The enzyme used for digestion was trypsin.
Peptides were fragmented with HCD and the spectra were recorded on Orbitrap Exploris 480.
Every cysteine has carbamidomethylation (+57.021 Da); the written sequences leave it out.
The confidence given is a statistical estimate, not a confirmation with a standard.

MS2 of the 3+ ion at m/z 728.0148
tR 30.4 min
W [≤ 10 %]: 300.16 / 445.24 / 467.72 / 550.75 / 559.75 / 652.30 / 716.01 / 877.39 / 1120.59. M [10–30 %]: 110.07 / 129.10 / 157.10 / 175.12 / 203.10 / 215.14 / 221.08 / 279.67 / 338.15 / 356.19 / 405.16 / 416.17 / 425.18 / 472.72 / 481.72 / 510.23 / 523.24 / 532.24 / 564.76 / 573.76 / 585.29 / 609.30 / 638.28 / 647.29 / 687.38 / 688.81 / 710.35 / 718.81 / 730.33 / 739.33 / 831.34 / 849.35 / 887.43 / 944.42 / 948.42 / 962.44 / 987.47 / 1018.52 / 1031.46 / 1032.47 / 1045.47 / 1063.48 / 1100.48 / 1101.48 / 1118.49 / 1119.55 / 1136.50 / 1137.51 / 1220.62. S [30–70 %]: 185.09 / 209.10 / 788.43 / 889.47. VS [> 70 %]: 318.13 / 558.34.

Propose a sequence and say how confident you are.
{"AHEAHDTSLTTETTEPGKTR": "very strong"}

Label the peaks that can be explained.
558.34: y5 | 889.47: y8 | 185.09: TT-H2O internal | 788.43: y7 | 209.10: b2 | 523.24: b10-H2O(2+) | 1018.52: y9 | 687.38: y6 | 425.18: b8(2+) | 215.14: LT internal | 338.15: b3 | 110.07: H immonium | 1220.62: y11 | 416.17: b8-H2O(2+) | 279.67: y5(2+) | 573.76: b11-H2O(2+) | 962.44: b9 | 987.47: y18(2+) | 887.43: y16(2+) | 638.28: b12-H2O(2+) | 175.12: y1 | 739.33: b14-H2O(2+) | 532.24: b10(2+) | 203.10: TT internal | 647.29: b12(2+) | 849.35: b8 | 831.34: b8-H2O | 1045.47: b10-H2O | 1063.48: b10 | 472.72: b9-H2O(2+) | 481.72: b9(2+) | 688.81: b13-H2O(2+) | 944.42: b9-H2O | 445.24: y8(2+)

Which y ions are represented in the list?
y1, y5, y6, y7, y8, y9, y11, y16 and y18.

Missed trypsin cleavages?
1 missed: after K18.